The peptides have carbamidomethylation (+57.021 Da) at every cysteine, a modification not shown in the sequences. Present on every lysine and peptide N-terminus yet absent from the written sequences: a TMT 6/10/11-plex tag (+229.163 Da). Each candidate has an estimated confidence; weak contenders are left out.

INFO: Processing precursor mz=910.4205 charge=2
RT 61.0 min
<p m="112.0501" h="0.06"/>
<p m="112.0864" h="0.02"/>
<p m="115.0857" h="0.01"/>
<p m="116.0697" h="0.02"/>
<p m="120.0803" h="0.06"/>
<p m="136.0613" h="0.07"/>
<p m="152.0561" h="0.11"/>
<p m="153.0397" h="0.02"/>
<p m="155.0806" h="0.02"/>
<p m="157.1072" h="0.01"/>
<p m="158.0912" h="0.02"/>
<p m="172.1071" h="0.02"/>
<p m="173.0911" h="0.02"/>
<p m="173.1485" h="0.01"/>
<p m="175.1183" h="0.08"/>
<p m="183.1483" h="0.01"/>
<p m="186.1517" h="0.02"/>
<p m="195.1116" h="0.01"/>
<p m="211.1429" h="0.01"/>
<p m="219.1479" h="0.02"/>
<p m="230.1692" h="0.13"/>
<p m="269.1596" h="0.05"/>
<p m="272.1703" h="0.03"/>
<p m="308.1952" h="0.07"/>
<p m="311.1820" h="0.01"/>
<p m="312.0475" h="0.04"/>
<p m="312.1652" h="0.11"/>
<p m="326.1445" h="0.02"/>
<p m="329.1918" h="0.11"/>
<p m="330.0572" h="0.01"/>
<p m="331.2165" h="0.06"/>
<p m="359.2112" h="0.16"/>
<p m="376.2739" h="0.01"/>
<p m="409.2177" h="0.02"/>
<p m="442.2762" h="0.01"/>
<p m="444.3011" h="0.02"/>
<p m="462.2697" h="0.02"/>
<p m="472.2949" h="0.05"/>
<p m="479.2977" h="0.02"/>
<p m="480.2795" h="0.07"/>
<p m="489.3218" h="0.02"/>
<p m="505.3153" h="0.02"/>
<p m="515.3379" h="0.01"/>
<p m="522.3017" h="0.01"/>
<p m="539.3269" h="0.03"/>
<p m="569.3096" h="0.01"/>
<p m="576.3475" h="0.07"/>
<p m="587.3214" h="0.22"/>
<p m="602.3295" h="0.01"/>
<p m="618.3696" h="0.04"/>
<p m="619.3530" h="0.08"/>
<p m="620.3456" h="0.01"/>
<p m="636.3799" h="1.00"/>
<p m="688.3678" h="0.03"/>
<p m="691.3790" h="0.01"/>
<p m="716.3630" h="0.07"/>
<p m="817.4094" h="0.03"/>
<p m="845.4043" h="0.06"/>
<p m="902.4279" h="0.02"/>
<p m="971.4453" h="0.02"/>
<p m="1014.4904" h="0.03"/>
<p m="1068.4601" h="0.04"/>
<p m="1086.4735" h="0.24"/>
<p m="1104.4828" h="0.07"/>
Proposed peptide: ELDEEGS(ph)DPPLPGR (confidence 0.99)
Mods: phosphorylation on S7
Elemental formula: C71[13C]4H120N18[15N]O31P
Monoisotopic mass: 1818.8240 Da
Intensity explained: 73%
Backbone bonds with an ion: 11 of 13
Source protein: Protein cholesin (CHLSN, Q9BRJ6)
Protein positions: 169-182
Ions assigned:
<p m="112.0501" h="0.06"/> unknown
<p m="112.0864" h="0.02"/> imm(R-NH3)
<p m="115.0857" h="0.01"/> unknown
<p m="116.0697" h="0.02"/> unknown
<p m="120.0803" h="0.06"/> unknown
<p m="136.0613" h="0.07"/> unknown
<p m="152.0561" h="0.11"/> unknown
<p m="153.0397" h="0.02"/> unknown
<p m="155.0806" h="0.02"/> int. PG
<p m="157.1072" h="0.01"/> y1-H2O
<p m="158.0912" h="0.02"/> y1-NH3
<p m="172.1071" h="0.02"/> unknown
<p m="173.0911" h="0.02"/> unknown
<p m="173.1485" h="0.01"/> unknown
<p m="175.1183" h="0.08"/> y1
<p m="183.1483" h="0.01"/> int. PL-CO
<p m="186.1517" h="0.02"/> unknown
<p m="195.1116" h="0.01"/> int. PP
<p m="211.1429" h="0.01"/> int. PL
<p m="219.1479" h="0.02"/> unknown
<p m="230.1692" h="0.13"/> intact tag
<p m="269.1596" h="0.05"/> unknown
<p m="272.1703" h="0.03"/> unknown
<p m="308.1952" h="0.07"/> int. PPL
<p m="311.1820" h="0.01"/> y3-H2O
<p m="312.0475" h="0.04"/> unknown
<p m="312.1652" h="0.11"/> y3-NH3
<p m="326.1445" h="0.02"/> unknown
<p m="329.1918" h="0.11"/> y3
<p m="330.0572" h="0.01"/> unknown
<p m="331.2165" h="0.06"/> a1
<p m="359.2112" h="0.16"/> b1
<p m="376.2739" h="0.01"/> unknown
<p m="409.2177" h="0.02"/> unknown
<p m="442.2762" h="0.01"/> y4
<p m="444.3011" h="0.02"/> a2
<p m="462.2697" h="0.02"/> int. PPLPG
<p m="472.2949" h="0.05"/> b2
<p m="479.2977" h="0.02"/> unknown
<p m="480.2795" h="0.07"/> unknown
<p m="489.3218" h="0.02"/> unknown
<p m="505.3153" h="0.02"/> unknown
<p m="515.3379" h="0.01"/> unknown
<p m="522.3017" h="0.01"/> y5-NH3
<p m="539.3269" h="0.03"/> y5
<p m="569.3096" h="0.01"/> b3-H2O
<p m="576.3475" h="0.07"/> unknown
<p m="587.3214" h="0.22"/> b3
<p m="602.3295" h="0.01"/> unknown
<p m="618.3696" h="0.04"/> unknown
<p m="619.3530" h="0.08"/> y6-NH3
<p m="620.3456" h="0.01"/> unknown
<p m="636.3799" h="1.00"/> y6
<p m="688.3678" h="0.03"/> a4
<p m="691.3790" h="0.01"/> unknown
<p m="716.3630" h="0.07"/> b4
<p m="817.4094" h="0.03"/> a5
<p m="845.4043" h="0.06"/> b5
<p m="902.4279" h="0.02"/> b6
<p m="971.4453" h="0.02"/> b7-H3PO4
<p m="1014.4904" h="0.03"/> unknown
<p m="1068.4601" h="0.04"/> unknown
<p m="1086.4735" h="0.24"/> b8-H3PO4
<p m="1104.4828" h="0.07"/> unknown

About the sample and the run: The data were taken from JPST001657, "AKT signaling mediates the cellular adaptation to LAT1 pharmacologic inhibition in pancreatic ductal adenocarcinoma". Sample organism: Homo sapiens. The study asks how pancreatic cancer cells adapt to pharmacologic inhibition of the amino acid transporter LAT1. MIA PaCa-2 cells were treated with the LAT1 inhibitor JPH203, and a second experiment combined it with the AKT inhibitor MK-2206. Each experiment is one TMT-multiplexed set: the phosphoproteomics set was enriched by IMAC and run as several fractions, and the combination set was run as two runs. The protein sample was treated with trypsin for digestion. These spectra were measured on Q Exactive.